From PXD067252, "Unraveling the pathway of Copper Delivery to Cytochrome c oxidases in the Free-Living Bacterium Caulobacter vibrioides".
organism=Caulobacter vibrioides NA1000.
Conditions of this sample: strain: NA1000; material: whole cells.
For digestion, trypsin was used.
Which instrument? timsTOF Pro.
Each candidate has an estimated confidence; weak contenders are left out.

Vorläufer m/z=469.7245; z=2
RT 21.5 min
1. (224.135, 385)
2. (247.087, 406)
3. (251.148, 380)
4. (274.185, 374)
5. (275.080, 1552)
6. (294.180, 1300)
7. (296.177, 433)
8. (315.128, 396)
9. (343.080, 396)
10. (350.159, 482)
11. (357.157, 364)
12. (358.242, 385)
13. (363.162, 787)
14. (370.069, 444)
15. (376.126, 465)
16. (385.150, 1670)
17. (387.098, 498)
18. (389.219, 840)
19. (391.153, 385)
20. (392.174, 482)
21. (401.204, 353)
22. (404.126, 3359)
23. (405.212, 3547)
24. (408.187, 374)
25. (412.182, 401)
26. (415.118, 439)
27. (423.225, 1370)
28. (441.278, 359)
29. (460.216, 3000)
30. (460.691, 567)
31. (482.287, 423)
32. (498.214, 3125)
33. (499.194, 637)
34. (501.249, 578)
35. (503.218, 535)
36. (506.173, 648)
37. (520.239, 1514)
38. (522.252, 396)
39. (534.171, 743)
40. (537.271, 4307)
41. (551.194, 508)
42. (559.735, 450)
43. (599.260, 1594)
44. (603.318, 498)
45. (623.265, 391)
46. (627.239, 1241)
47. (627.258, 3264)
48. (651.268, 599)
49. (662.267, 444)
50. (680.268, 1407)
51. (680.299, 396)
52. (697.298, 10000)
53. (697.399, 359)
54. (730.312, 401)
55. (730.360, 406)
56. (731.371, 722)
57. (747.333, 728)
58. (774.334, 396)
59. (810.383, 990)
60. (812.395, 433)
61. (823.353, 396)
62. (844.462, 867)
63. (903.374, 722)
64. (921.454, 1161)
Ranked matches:
1) QLC(+57.02)NEFK, probability 99%
PTMs: carbamidomethylation on C3; Elemental formula: C40H63N11O13S; Calculated mass: 937.4328 Da; Precursor error: +1.8 ppm; Bonds covered: 5 of 6; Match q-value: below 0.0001; From protein: MerR-family transcriptional regulator (CCNA_00079, A0A0H3C4F7); Protein positions: 15-21; Species: Caulobacter vibrioides; Stretches of unproven order: F6-K7
Annotation: b2-H2O (224.135), C(+57.02)N-CO internal (247.087), C(+57.02)N internal (275.080), y2 (294.180), b3-NH3 (385.150), C(+57.02)NE internal (404.126), y3-H2O (405.212), y3 (423.225), b4-H2O (498.214), b4-NH3 (499.194), y4-NH3 (520.239), y4 (537.271), C(+57.02)NEF internal (551.194), b5-H2O (627.258), y5-NH3 (680.268), y5 (697.298), b6-H2O (774.334), y6 (810.383)